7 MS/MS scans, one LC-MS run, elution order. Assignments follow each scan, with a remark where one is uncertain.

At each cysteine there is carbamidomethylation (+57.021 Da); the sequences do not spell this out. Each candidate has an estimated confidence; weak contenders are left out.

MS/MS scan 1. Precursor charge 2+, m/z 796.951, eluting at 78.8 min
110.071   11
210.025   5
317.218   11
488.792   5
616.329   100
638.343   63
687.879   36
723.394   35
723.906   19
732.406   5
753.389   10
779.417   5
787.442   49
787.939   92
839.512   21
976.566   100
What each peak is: 317.218: y3 +VAK; 616.329: y6 +PSD; 753.389: y7 +H; 839.512: b8; 976.566: b9 +H; 488.792: b9 2+; 638.343: b12 2+ +PSD; 687.879: b13 2+ +V; 723.394: b14 2+ +A; 723.906: y14-NH3 2+; 787.442: precursor-H2O 2+; 787.939: precursor-NH3 2+; 110.071: imm H
Top candidate: QLRGASLLHPSDVAK isolated at M+1 (highly likely)

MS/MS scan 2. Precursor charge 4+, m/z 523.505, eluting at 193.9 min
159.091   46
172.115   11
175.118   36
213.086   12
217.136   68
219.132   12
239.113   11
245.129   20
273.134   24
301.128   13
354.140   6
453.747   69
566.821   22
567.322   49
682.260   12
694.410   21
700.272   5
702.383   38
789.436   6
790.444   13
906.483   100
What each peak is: 175.118: y1 +R; 694.410: y5; 906.483: y7 +PD; 453.747: y7 2+; 239.113: b2 +TH; 354.140: b3 +D; 700.272: b6 +MNT; 682.260: b6-H2O; 213.086: int. PD; 273.134: int. NW-CO; 301.128: int. NW; 159.091: imm W
Top candidate: THDMNTANWIPDLFMKR isolated at M+1 (highly likely)

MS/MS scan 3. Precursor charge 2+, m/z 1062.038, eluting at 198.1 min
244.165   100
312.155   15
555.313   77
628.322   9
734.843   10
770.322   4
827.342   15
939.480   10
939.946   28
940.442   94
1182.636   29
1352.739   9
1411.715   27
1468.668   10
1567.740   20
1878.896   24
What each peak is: 244.165: y2 +PK; 555.313: y5 +PVD; 1182.636: y10; 1352.739: y12 +GI; 770.322: b6; 827.342: b7 +G; 940.442: b8 +I; 1468.668: b12; 734.843: b12 2+; 1567.740: b13 +V; 1878.896: b16 +PVD; 939.946: b16 2+; 312.155: int. PVD; 628.322: int. PFFHV
Top candidate: SMVEWHGIPFFHVPVDPK isolated at M+1 (highly likely)

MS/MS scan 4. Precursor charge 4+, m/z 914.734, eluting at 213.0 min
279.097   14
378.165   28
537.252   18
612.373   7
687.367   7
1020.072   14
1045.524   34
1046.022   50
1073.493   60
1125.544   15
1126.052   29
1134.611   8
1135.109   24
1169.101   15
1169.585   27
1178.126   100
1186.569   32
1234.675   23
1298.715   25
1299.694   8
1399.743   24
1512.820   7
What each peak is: 1298.715: y11; 1399.743: y12 +T; 1512.820: y13 +I; 1020.072: y18 2+; 1134.611: y20 2+ +ND; 1178.126: y21 2+ +S; 1234.675: y22 2+ +I; 612.373: b6; 1073.493: b10; 537.252: b10 2+; 1186.569: b11 +L; 1135.109: y20 2+ iso1
Top candidate: VDGKLVDACDLISNDATLQIITPKDEEGLEIIR isolated at M+2 (highly likely)

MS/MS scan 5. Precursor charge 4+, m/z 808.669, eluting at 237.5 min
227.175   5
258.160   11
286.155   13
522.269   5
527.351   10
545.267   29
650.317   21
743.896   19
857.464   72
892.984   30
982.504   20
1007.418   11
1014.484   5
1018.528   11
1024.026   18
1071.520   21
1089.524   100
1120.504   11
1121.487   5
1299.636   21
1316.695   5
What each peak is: 527.351: y5; 1018.528: y9; 1316.695: y12 +NAL; 743.896: y14 2+ +AV; 857.464: y17 2+ +GGI; 892.984: y18 2+ +A; 1024.026: y20 2+ +DF; 982.504: y28 3+; 286.155: b2 +VW; 1071.520: b9; 1299.636: b11 +ID; 650.317: b11 2+; 258.160: a2; 227.175: int. LI
Top candidate: VWDQSGRELIDFAGGIAVNALGHCHPALVK isolated at M+1 (highly likely)

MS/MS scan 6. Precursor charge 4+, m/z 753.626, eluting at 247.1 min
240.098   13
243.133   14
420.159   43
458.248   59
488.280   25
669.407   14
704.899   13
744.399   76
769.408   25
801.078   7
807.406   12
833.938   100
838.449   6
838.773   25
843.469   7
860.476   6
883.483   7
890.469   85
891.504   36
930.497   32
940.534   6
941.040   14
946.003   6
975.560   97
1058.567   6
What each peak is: 458.248: y3 +WPR; 704.899: y11 2+; 769.408: y12 2+ +E; 833.938: y13 2+ +E; 890.469: y14 2+ +L; 946.003: y15-NH3 2+
Top candidate: MAIEACGLEQQLEELEQRPLVDWPR isolated at M+1 (about even)

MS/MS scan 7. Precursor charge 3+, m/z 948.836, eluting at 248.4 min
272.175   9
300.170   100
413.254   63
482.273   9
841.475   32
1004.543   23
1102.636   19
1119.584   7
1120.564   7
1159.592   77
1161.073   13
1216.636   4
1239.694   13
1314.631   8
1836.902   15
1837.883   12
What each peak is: 841.475: y7; 1004.543: y8 +Y; 1119.584: y9 +D; 1836.902: y16; 1159.592: y21 2+; 300.170: b2 +LW; 413.254: b3 +L; 272.175: a2; 482.273: int. PQGAK
Top candidate: LWLIPQGAKPSEGAYLDYPLDDLLR isolated at M+1 (highly likely)

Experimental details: The sample was obtained from Pseudomonas putida KT2440. Sample conditions: strain: PaW85 (KT2440 isogenic); material: whole cells; genotype: wild type; medium: M9 glucose + casamino acids; time: mid-log phase. Proteins were subjected to digestion with trypsin. Analysis was carried out on LTQ Orbitrap XL.